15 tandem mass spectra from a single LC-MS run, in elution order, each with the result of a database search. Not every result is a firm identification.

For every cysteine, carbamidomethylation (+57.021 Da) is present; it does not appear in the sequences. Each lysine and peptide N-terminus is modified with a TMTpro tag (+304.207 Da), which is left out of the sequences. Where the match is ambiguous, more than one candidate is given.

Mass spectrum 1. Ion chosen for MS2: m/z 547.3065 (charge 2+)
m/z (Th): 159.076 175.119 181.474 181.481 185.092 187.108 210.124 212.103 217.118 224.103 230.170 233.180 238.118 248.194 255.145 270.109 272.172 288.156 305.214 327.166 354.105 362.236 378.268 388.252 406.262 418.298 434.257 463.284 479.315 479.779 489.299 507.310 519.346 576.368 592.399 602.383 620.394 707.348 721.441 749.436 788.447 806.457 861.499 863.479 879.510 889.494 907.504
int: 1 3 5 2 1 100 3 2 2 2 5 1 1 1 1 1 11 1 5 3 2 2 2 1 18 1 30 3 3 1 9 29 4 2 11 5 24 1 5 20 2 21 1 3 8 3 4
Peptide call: TTLEGTPA
Certainty: 0.99
PTMs: only the fixed ones
Matched intensity: 75%
Bonds covered: 6 of 7
Neutral mass: 1092.598 Da
Termini: one end was not made by the enzyme
Stretches of unproven order: P7-A8
Interpreted peaks:
ion	m/z
y2	187.108
y3	288.156
b1	406.262
b2	507.310
b3	620.394
b4	749.436
b5	806.457
b6	907.504
y4-H2O	327.166
b2-H2O	489.299
b3-H2O	602.383
b5-H2O	788.447
b6-H2O	889.494
a1	378.268
a2	479.315
a3	592.399
a4	721.441
a6	879.510
int. GT	159.076
whole tag	305.214

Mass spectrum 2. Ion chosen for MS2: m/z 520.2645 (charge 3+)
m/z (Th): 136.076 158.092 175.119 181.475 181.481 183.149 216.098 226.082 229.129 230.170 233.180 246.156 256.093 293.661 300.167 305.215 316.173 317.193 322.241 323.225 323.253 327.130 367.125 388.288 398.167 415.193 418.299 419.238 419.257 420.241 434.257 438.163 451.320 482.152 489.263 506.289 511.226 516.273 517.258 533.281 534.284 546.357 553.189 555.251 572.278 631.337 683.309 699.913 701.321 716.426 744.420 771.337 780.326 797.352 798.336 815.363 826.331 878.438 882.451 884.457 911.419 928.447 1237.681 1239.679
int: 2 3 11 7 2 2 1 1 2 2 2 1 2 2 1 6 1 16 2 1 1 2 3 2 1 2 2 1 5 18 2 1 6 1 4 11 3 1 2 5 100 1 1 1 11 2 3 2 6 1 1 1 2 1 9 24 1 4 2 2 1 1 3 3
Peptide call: DNPLNEGT(-18.01)DAAR
Certainty: 0.80
Neutral mass: 1557.772 Da
Interpreted peaks:
ion	m/z
y1	175.119
y2	246.156
y3	317.193
y6	572.278
y7	701.321
y8	815.363
y9	928.447
b1	420.241
b2	534.284
b3	631.337
b4	744.420
y1-NH3	158.092
y2-NH3	229.129
y3-NH3	300.167
y4-NH3	415.193
y6-NH3	555.251
y7-H2O	683.309
y8-H2O	797.352
y8-NH3	798.336
y9-NH3	911.419
b2-H2O	516.273
b2-NH3	517.258
a2	506.289
a4	716.426
int. GT(-18.01)D	256.093
int. GT(-18.01)DA	327.130
whole tag	305.215

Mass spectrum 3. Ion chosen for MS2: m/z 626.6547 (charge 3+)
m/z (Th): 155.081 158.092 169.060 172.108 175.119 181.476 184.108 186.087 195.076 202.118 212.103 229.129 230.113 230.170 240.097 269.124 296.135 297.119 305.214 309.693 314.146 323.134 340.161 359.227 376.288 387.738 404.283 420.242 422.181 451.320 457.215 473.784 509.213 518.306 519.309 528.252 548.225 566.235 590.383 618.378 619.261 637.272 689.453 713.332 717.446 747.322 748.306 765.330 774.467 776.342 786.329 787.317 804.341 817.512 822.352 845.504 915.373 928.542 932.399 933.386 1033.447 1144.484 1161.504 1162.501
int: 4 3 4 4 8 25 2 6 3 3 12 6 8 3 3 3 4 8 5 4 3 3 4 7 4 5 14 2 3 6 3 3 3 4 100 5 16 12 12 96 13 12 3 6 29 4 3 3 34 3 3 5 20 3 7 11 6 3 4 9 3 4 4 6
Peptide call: unassigned
Neutral mass: 1876.942 Da

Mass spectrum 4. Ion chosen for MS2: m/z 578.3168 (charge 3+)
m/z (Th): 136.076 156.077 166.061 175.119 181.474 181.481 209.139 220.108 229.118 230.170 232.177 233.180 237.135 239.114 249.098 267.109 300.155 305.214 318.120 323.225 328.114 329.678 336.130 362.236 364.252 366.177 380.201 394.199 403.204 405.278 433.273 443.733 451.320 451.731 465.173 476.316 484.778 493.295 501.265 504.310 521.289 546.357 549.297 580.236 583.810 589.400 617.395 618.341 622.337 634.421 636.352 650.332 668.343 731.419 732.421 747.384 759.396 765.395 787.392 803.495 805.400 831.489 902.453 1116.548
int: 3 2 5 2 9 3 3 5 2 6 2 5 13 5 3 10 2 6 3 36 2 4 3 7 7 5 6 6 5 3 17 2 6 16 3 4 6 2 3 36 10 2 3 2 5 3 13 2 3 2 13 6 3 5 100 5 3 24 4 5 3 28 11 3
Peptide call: QALDQRQEQ(+0.98)RR
Certainty: 0.40
Also possible: QALDQRQ(+0.98)EQRR [0.35]; QALDQ(+0.98)RQEQRR [0.20]
Same sequence; the site is what is uncertain.
Neutral mass: 1731.929 Da
Interpreted peaks (first sequence):
ion	m/z
y1	175.119
y7²⁺	501.265
y8	1116.548
b1	433.273
b2	504.310
b3	617.395
b4	732.421
a1	405.278
a2	476.316
a3	589.400
int. ALD	300.155
whole tag	305.214

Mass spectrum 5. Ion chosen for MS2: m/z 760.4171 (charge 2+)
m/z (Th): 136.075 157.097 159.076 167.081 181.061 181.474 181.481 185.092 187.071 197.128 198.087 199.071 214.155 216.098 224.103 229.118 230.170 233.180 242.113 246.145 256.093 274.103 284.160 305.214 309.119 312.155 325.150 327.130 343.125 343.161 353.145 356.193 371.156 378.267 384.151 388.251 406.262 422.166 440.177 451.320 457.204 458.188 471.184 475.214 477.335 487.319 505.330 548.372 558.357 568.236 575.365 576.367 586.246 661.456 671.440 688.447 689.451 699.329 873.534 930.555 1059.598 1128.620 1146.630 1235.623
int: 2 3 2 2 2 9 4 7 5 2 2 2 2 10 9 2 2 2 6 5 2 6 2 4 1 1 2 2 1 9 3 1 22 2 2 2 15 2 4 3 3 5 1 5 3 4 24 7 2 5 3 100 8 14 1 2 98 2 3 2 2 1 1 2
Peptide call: TVAIPSGESQIN
Certainty: 0.99
PTMs: only the fixed ones
Matched intensity: 82%
Bonds covered: 9 of 11
Neutral mass: 1518.820 Da
Termini: one end was not made by the enzyme
Stretches of unproven order: P5-S6, I11-N12
Interpreted peaks:
ion	m/z
y2	246.145
b1	406.262
b2	505.330
b3	576.367
b4	689.451
b6	873.534
b7	930.555
b8	1059.598
b9	1146.630
y2-NH3	229.118
y3-H2O	356.193
b2-H2O	487.319
b3-H2O	558.357
b4-H2O	671.440
b9-H2O	1128.620
a1	378.267
a2	477.335
a3	548.372
a4	661.456
int. PS-CO	157.097
int. GE-CO	159.076
int. PS-H2O	167.081
int. PS	185.092
int. GE	187.071
int. SQ-H2O	198.087
int. SQ	216.098
int. PSG-H2O	224.103
int. PSG	242.113
int. SGE-H2O	256.093
int. SGE	274.103
int. PSGE	371.156
int. PSGES	458.188
int. PSGESQ	586.246
whole tag	305.214

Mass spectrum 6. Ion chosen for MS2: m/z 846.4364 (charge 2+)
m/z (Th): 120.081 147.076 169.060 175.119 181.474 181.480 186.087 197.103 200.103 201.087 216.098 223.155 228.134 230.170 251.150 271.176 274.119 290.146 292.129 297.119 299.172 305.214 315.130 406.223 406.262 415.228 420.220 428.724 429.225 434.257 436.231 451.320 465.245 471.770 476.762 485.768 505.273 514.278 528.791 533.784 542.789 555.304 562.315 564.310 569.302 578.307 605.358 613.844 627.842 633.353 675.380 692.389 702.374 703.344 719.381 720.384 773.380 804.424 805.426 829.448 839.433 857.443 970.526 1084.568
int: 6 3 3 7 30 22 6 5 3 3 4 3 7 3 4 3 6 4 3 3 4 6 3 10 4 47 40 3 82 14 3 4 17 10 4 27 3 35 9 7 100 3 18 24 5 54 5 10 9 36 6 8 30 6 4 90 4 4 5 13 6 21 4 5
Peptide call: EQASHLGGAVFSGAG
Certainty: 0.99
PTMs: only the fixed ones
Matched intensity: 56%
Bonds covered: 11 of 14
Neutral mass: 1690.858 Da
Termini: one end was not made by the enzyme
Stretches of unproven order: F11-G13, A14-G15
Interpreted peaks:
ion	m/z
y2	147.076
b1	434.257
b2	562.315
b3	633.353
b4	720.384
b5	857.443
b6	970.526
b7²⁺	514.278
b8	1084.568
b8²⁺	542.789
b9²⁺	578.307
b10²⁺	627.842
y3-H2O	186.087
b4-H2O	702.374
b5-H2O	839.433
b7-H2O²⁺	505.273
b8-H2O²⁺	533.784
b9-H2O²⁺	569.302
a1	406.262
a3	605.358
a4	692.389
a5	829.448
int. QA	200.103
int. SGA	216.098
int. HL-CO	223.155
int. LGG	228.134
int. HL	251.150
int. FSG-H2O	274.119
int. FSG	292.129
int. LGGA	299.172
F immonium	120.081
whole tag	305.214

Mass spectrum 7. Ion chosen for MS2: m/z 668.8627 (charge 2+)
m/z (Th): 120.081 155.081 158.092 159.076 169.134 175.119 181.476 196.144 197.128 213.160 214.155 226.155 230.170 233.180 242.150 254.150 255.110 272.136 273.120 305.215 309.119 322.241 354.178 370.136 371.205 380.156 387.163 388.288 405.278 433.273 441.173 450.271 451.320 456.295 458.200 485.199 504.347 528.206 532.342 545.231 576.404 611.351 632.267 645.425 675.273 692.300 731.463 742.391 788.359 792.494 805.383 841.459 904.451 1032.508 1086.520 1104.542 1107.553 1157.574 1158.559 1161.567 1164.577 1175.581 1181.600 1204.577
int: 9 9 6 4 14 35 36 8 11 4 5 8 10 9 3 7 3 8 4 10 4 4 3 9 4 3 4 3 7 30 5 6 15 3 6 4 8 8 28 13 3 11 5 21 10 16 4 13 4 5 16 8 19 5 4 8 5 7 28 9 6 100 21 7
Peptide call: QVLFSADD(-18.01)R
Certainty: 0.90
PTMs: dehydration on D8
Matched intensity: 40%
Bonds covered: 8 of 8
Neutral mass: 1335.711 Da
Stretches of unproven order: none
Interpreted peaks:
ion	m/z
y1	175.119
y2	272.136
y3	387.163
y4	458.200
y5	545.231
y5²⁺	273.120
y6	692.300
y7	805.383
y8	904.451
b1	433.273
b2	532.342
b3	645.425
b4	792.494
y1-NH3	158.092
y2-NH3	255.110
y3-NH3	370.136
y4-NH3	441.173
y5-NH3	528.206
y6-NH3	675.273
y7-NH3	788.359
a1	405.278
a2	504.347
F immonium	120.081
whole tag	305.215

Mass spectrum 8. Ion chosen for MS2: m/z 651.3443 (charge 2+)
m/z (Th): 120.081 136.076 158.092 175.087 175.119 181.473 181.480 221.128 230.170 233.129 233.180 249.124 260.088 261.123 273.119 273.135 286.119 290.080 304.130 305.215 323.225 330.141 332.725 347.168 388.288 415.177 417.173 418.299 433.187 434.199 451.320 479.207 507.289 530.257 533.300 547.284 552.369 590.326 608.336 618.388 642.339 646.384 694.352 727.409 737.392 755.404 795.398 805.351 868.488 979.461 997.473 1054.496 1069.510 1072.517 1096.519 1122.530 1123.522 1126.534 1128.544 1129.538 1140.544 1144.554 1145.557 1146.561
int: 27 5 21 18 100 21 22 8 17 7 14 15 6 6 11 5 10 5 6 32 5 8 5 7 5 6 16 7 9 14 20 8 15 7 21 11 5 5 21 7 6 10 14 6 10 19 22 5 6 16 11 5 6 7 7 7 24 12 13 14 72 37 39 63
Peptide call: W(+15.99)TFLSGDR
Certainty: 0.90
PTMs: oxidation on W1
Matched intensity: 39%
Bonds covered: 6 of 7
Neutral mass: 1300.674 Da
Stretches of unproven order: G6-D7
Interpreted peaks:
ion	m/z
y1	175.119
y3	347.168
y4	434.199
y5	547.284
y6	694.352
y7	795.398
b1	507.289
b2	608.336
b3	755.404
b4	868.488
y1-NH3	158.092
y2-NH3	273.119
y3-NH3	330.141
y4-NH3	417.173
y5-NH3	530.257
b2-H2O	590.326
b3-H2O	737.392
a3	727.409
p-H2O²⁺	642.339
int. SGD	260.088
F immonium	120.081
whole tag	305.215

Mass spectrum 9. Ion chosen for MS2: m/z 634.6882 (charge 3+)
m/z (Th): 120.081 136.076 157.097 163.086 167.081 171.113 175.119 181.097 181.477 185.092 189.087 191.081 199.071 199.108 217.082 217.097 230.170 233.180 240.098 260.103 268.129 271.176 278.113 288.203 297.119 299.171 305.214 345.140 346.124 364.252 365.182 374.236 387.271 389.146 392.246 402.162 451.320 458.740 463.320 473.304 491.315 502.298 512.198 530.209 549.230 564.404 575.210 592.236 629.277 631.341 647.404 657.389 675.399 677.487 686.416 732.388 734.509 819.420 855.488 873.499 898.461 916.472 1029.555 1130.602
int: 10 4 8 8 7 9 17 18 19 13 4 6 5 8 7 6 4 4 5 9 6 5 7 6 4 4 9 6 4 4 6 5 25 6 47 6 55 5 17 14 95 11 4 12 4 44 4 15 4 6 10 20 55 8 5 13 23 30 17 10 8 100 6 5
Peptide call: SVPSPTLPSTEDVIR
Certainty: 0.99
PTMs: only the fixed ones
Matched intensity: 68%
Bonds covered: 13 of 14
Neutral mass: 1901.043 Da
Termini: one end was not made by the enzyme
Stretches of unproven order: P3-S4
Interpreted peaks:
ion	m/z
y1	175.119
y2	288.203
y3	387.271
y4	502.298
y5	631.341
y6	732.388
y7	819.420
y8	916.472
y8²⁺	458.740
y9	1029.555
y10	1130.602
b1	392.246
b2	491.315
b4	675.399
b6	873.499
y2-NH3	271.176
y8-H2O	898.461
b2-H2O	473.304
b4-H2O	657.389
b6-H2O	855.488
a1	364.252
a2	463.320
a4	647.404
int. PS-CO	157.097
int. PS-H2O	167.081
int. PT-CO	171.113
int. PT-H2O	181.097
int. PS	185.092
int. ST	189.087
int. PT	199.108
int. TED	346.124
int. PSTED	530.209
int. PSTEDV	629.277
whole tag	305.214

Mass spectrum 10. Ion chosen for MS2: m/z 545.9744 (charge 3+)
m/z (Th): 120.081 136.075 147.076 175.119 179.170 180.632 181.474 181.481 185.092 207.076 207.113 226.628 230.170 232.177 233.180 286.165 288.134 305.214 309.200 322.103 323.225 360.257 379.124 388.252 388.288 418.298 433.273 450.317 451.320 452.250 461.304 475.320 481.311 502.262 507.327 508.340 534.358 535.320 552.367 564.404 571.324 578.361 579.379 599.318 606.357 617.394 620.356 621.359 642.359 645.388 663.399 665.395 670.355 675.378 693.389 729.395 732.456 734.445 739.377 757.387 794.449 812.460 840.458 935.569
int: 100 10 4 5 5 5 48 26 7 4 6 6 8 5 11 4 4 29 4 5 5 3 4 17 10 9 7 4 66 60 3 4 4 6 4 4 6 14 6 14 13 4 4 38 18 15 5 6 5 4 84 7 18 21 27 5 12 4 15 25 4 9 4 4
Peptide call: M(+15.99)FASFPT(-18.01)TK
Certainty: 0.75
Also possible: M(+15.99)FASFPTT(-18.01)K [0.15]
Same sequence; the site is what is uncertain.
Neutral mass: 1634.901 Da
Interpreted peaks (first sequence):
ion	m/z
y1	451.320
y2	552.367
y4	732.456
b1	452.250
b2	599.318
b3	670.355
b4	757.387
y2-H2O	534.358
y3-H2O	617.394
y3-H2O²⁺	309.200
b2-CH4SO	535.320
b3-CH4SO	606.357
b4-CH4SO	693.389
b4-H2O	739.377
b5-CH4SO	840.458
a2	571.324
a3	642.359
a4	729.395
int. T(-18.01)T	185.092
F immonium	120.081
whole tag	305.214

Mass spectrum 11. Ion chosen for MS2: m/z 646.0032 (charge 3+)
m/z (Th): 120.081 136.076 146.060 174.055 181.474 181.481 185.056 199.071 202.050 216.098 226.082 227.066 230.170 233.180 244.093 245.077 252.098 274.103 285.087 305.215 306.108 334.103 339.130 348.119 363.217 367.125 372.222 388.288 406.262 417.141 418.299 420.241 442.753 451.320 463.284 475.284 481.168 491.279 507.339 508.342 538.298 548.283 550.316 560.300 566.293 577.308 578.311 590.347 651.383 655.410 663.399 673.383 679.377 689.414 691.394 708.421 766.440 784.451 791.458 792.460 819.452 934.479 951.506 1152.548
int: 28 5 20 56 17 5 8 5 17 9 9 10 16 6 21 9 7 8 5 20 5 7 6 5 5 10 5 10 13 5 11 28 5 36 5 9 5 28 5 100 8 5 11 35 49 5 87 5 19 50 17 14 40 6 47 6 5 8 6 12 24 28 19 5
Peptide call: DASLQDW(+31.99)EFGK
Certainty: 0.90
PTMs: dioxidation on W7
Matched intensity: 58%
Bonds covered: 10 of 10
Neutral mass: 1934.988 Da
Stretches of unproven order: none
Interpreted peaks:
ion	m/z
y1	451.320
y2	508.342
y3	655.410
y4	784.451
b1	420.241
b2	491.279
b3	578.311
b4	691.394
b5	819.452
b6	934.479
b7	1152.548
y4-H2O	766.440
b3-H2O	560.300
b4-H2O	673.383
a2	463.284
a3	550.316
a4	663.399
a5	791.458
int. QD-CO	216.098
int. QD	244.093
int. DW(+31.99)-CO	306.108
int. DW(+31.99)	334.103
int. W(+31.99)E	348.119
F immonium	120.081
whole tag	305.215

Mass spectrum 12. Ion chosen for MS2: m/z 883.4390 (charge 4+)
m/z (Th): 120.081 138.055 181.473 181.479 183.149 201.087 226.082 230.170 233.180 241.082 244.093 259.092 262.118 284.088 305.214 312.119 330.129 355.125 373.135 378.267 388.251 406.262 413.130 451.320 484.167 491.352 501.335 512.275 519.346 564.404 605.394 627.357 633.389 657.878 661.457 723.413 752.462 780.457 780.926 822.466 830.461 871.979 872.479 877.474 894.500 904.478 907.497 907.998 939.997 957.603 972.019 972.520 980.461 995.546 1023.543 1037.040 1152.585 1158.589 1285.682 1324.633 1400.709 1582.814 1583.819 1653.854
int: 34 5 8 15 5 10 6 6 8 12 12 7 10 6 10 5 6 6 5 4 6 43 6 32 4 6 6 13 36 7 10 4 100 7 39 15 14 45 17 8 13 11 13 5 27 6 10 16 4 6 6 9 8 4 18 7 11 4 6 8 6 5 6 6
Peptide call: TLNFNEEGDAEEAM(+15.99)VDNW(+31.99)RPAQPLK
Certainty: 0.85
PTMs: oxidation on M14 and dioxidation on W18
Matched intensity: 73%
Bonds covered: 15 of 24
Neutral mass: 3529.727 Da
Stretches of unproven order: G8-D9, A10-M14, N17-R19, P20-Q22
Interpreted peaks:
ion	m/z
y1	451.320
y2	564.404
y3	661.457
y6	957.603
y9²⁺	723.413
y10²⁺	780.926
y11²⁺	830.461
b1	406.262
b2	519.346
b3	633.389
b4	780.457
b5	894.500
b6	1023.543
b7	1152.585
b9	1324.633
y8-NH3²⁺	657.878
b2-H2O	501.335
b5-NH3	877.474
a1	378.267
a2	491.352
a3	605.394
a4	752.462
a6	995.546
int. AE	201.087
int. NE-H2O	226.082
int. EE-H2O	241.082
int. NE	244.093
int. EE	259.092
int. NF	262.118
int. AEE-H2O	312.119
int. AEE	330.129
int. NEE-H2O	355.125
int. NEE	373.135
F immonium	120.081
whole tag	305.214

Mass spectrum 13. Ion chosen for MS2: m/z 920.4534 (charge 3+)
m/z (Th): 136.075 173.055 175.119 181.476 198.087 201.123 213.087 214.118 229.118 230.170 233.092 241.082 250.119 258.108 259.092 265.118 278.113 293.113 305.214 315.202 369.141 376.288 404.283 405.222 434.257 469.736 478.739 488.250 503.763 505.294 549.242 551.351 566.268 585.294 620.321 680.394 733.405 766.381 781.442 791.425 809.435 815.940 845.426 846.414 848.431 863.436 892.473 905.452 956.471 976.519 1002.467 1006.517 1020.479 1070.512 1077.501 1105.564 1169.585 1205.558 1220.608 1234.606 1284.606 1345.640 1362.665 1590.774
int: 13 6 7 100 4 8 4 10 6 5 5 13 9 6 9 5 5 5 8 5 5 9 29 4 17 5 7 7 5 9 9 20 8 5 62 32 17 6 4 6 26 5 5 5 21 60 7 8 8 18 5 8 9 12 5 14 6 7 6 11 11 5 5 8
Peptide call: VFEEM(+15.99)NVDLQEELPSLW(+3.99)NSR
Certainty: 0.85
PTMs: oxidation on M5 and oxidation to kynurenine on W17
Matched intensity: 53%
Bonds covered: 16 of 19
Neutral mass: 2758.338 Da
Stretches of unproven order: S15-L16, W17-S19
Interpreted peaks:
ion	m/z
y1	175.119
y4	566.268
y6	766.381
y7	863.436
y8	976.519
y9	1105.564
y10	1234.606
y11	1362.665
y13	1590.774
y14²⁺	845.426
b1	404.283
b2	551.351
b3	680.394
b4	809.435
b5	956.471
b6	1070.512
b7	1169.585
b8	1284.606
y4-NH3	549.242
y7-NH3	846.414
y11-NH3	1345.640
b4-H2O	791.425
b5-CH4SO	892.473
b6-CH4SO	1006.517
b8-CH4SO	1220.608
a1	376.288
a4	781.442
int. SL	201.123
int. NV	214.118
int. DL	229.118
int. EE-H2O	241.082
int. QE	258.108
int. EE	259.092
int. PSLW(+3.99)	488.250
whole tag	305.214

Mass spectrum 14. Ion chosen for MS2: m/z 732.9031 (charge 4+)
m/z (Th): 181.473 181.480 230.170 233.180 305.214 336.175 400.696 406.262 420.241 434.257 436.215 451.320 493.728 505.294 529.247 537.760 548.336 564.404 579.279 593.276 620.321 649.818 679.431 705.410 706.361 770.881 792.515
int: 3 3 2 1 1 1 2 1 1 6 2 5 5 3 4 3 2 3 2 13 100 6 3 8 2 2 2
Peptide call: N(+0.98)GGHEADAQILELNQQLLDLK
Certainty: 0.98
PTMs: deamidation on N1
Matched intensity: 29%
Bonds covered: 14 of 20
Neutral mass: 2927.583 Da
Stretches of unproven order: G2-H4, L13-L17
Interpreted peaks:
ion	m/z
y1	451.320
y2	564.404
y3	679.431
y4	792.515
b1	420.241
b4²⁺	336.175
b5²⁺	400.696
b6²⁺	436.215
b7²⁺	493.728
b8²⁺	529.247
b9²⁺	593.276
b10²⁺	649.818
b11²⁺	706.361
b12²⁺	770.881
whole tag	305.214

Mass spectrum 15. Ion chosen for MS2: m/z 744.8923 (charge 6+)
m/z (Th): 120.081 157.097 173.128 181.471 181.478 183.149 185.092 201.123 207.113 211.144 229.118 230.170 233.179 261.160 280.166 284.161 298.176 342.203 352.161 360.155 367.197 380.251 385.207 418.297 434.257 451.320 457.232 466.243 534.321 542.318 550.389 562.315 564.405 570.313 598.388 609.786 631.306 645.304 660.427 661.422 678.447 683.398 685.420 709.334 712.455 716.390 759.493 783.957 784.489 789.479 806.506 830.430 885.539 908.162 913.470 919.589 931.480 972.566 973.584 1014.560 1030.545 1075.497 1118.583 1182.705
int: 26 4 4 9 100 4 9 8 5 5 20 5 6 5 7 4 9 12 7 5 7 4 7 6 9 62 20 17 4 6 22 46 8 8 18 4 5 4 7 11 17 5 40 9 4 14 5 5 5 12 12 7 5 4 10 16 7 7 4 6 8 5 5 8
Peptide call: EQPGNTVSSGQEDFPSVLFETAASLPSLSPLSTVSFK with an M+2 precursor
Certainty: 0.90
PTMs: only the fixed ones
Matched intensity: 42%
Bonds covered: 14 of 36
Neutral mass: 4463.310 Da (M+2 peak)
Stretches of unproven order: P3-G4, S8-L25, P26-S29, P30-L31
Interpreted peaks:
ion	m/z
y1	451.320
y2	598.388
y3	685.420
y4	784.489
y5	885.539
y6	972.566
y8	1182.705
y12²⁺	783.957
b1	434.257
b2	562.315
b4	716.390
b5	830.430
b6	931.480
b7	1030.545
y10-NH3²⁺	683.398
b6-H2O	913.470
a2	534.321
int. SLP-H2O	280.166
int. PSV	284.161
int. SLP	298.176
int. DFP	360.155
int. SLPS	385.207
F immonium	120.081

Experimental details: Organisms in this study: Homo sapiens and Mus musculus. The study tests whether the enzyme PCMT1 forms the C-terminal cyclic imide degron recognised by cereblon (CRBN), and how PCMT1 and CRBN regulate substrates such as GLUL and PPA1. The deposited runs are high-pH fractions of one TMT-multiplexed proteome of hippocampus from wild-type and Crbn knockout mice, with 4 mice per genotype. Conditions of this sample: run type: fraction series; material: hippocampus; tmt channels: wild type and Crbn knockout mice (4 each); fraction: 4. The peptides come from proteins digested with trypsin. Acquisition: HCD on Orbitrap Eclipse.